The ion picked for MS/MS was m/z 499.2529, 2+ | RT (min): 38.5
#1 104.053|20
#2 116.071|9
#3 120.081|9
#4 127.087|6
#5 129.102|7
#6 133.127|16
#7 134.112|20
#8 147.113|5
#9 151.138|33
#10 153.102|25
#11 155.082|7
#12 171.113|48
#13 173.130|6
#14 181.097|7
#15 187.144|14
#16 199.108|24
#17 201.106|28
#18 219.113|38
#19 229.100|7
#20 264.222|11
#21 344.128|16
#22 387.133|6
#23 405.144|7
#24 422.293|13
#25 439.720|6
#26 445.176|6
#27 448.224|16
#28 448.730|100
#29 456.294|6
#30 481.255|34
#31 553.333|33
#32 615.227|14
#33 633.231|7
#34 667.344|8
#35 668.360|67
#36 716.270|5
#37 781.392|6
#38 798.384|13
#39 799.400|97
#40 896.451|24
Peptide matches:
1) TPMDMGTIK(+4.03): 0.99
Modifications: a SILAC label on K9 | Molecular formula: C41H68[2H]4N10O14S2 | Calculated mass: 996.4922 Da | Error: -1.0 ppm | Share of listed intensity explained: 75% | Bond coverage: 8 of 8 | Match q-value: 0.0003 | From protein: Bromodomain-containing protein 4 (BRD4, O60885) | Location: 103-111 | Organism: Homo sapiens | Observed mass: 996.491 Da
Peak assignments: 104.053: imm(M); 133.127: y1-18; 134.112: y1-17; 151.138: y1; 171.113: a2; 181.097: b2-18; 199.108: b2; 201.106: PM-28 internal; 229.100: PM internal; 264.222: y2; 344.128: PMD internal; 405.144: DMGT internal; 422.293: y4; 439.720: y8-18^2+; 445.176: b4; 448.730: y8^2+; 553.333: y5; 615.227: b6-18; 633.231: b6; 668.360: y6; 716.270: b7-18; 781.392: y7-18; 799.400: y7; 896.451: y8

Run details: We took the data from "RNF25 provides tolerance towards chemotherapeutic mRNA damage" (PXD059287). Derived from Homo sapiens. The study asks how cells tolerate RNA damage caused by the chemotherapeutic nucleoside analogue azacytidine, and identifies RNF25 as a resistance factor and GCN1/GCN2 as mediators of the integrated stress response. Triple-SILAC-labelled HAP1 cells of different genotypes (control AAVS, RNF25, GCN1 or GCN2 knockout) were treated with cytidine or azacytidine for 4 hours. Labels were pooled, and ubiquitylome (diGly) and phosphoproteome enrichments were analysed. Conditions of this sample: strain: HAP1; material: cells; dose: 5 µM; time: 4 hours; extract: diGly (ubiquitin remnant) peptide enrichment. Proteins were proteolysed with trypsin. Spectra were acquired by HCD fragmentation; the instrument was Q Exactive Plus.